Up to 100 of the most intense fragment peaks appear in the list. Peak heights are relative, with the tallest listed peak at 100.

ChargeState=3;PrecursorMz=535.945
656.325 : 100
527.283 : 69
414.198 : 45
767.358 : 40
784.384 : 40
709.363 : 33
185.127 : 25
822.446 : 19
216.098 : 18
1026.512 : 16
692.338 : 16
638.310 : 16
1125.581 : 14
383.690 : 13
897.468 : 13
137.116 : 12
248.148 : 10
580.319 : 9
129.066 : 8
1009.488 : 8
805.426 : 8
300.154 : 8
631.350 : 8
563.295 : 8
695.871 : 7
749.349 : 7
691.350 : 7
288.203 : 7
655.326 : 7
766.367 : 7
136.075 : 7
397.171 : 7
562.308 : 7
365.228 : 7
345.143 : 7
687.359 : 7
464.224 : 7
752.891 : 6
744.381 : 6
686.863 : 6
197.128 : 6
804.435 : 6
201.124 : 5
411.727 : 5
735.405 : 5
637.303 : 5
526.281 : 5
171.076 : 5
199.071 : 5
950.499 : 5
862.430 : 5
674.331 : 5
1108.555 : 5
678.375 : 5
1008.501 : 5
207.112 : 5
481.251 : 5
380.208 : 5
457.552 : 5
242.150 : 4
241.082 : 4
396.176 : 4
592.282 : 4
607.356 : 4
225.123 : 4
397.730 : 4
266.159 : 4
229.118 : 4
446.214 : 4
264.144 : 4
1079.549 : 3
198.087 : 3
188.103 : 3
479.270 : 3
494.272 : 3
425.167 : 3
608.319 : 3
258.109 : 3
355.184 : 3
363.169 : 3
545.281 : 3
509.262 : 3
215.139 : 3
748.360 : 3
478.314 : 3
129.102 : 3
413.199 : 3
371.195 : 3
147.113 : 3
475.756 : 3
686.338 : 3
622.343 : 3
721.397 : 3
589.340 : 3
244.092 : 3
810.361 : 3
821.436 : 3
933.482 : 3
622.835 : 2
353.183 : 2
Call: TNEK[Label:13C(6)15N(2)]VELQELNDR[Label:13C(6)15N(4)]
Estimated probability: 0.99
Modifications: a heavy SILAC label on K4 and a heavy SILAC label on R13
Formula: C53[13C]12H110N14[15N]6O26
Monoisotopic mass: 1604.8125 Da
Intensity explained: 80%
Bonds covered: 12 of 12
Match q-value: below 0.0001
Order not fixed by the main ion series: none
Peak identities: 185.13 y1; 188.10 a2; 198.09 b2-H2O; 199.07 b2-NH3; 201.12 internal VE-CO; 216.10 b2; 229.12 internal VE; 242.15 internal LQ; 244.09 internal NE; 248.15 internal EK[Label:13C(6)15N(2)]-H2O; 258.11 internal QE; 264.14 y4^2; 266.16 internal EK[Label:13C(6)15N(2)]; 300.15 y2; 345.14 b3; 353.18 internal ELQ-H2O; 355.18 b6^2; 365.23 internal EK[Label:13C(6)15N(2)]V; 371.20 internal ELQ; 383.69 y6-H2O^2; 397.17 y3-NH3; 411.73 b7^2; 414.20 y3; 464.22 b4-NH3; 475.76 b8^2; 478.31 internal K[Label:13C(6)15N(2)]VEL; 479.27 internal NEK[Label:13C(6)15N(2)]V; 481.25 b4; 494.27 internal EK[Label:13C(6)15N(2)]VE; 527.28 y4; 562.31 b5-H2O; 563.30 y9^2; 580.32 b5; 622.34 y10-H2O^2; 622.84 y10-NH3^2; 631.35 y10^2; 638.31 y5-H2O; 656.33 y5; 686.86 y11-H2O^2; 687.36 y11-NH3^2; 691.35 b6-H2O; 692.34 b6-NH3; 695.87 y11^2; 709.36 b6; 744.38 y12-NH3^2; 752.89 y12^2; 766.37 y6-H2O; 767.36 y6-NH3; 784.38 y6; 804.44 b7-H2O; 805.43 b7-NH3; 822.45 b7; 897.47 y7; 933.48 b8-NH3; 950.50 b8; 1008.50 y8-H2O; 1009.49 y8-NH3; 1026.51 y8; 1079.55 b9; 1108.56 y9-NH3; 1125.58 y9

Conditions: The specimen is from Homo sapiens. Recorded for this sample: strain: PC-3; material: cells; extract: streptavidin pull-down of APEX-biotinylated proteins; silac mix: light empty-vector APEX control and heavy APEX-G3BP1. Digestion: trypsin. The instrument was Orbitrap Fusion Lumos, and the fragmentation method was HCD.